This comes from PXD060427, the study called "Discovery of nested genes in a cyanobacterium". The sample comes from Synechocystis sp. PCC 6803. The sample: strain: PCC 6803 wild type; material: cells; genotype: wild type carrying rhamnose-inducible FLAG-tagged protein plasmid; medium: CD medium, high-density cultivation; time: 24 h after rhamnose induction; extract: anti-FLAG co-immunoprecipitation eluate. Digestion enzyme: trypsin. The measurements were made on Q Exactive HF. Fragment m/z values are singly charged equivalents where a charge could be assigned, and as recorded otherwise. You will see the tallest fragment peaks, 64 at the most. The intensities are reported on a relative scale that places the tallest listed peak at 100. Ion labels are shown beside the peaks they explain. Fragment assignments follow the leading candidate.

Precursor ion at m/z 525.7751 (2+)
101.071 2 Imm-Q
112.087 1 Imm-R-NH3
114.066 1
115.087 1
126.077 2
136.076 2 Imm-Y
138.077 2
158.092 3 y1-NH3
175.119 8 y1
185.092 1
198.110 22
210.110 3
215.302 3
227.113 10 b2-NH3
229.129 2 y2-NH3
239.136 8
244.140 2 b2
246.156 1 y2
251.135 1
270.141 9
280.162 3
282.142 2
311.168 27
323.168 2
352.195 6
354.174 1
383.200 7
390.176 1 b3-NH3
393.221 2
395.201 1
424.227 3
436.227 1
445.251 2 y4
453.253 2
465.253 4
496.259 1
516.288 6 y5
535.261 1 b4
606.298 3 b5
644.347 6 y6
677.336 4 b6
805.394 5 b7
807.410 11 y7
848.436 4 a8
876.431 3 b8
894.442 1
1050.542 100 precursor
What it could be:
#1 SRYQAAQAR | near certain
Mods: none
Intensity explained: 60%
Bonds covered: 7 of 8
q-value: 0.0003
Protein: Slr0489 protein (slr0489, Q55180)
Protein positions: 70-78
Species: Synechocystis sp.
Measured neutral mass: 1049.536 Da
Order taken from the database: S1-R2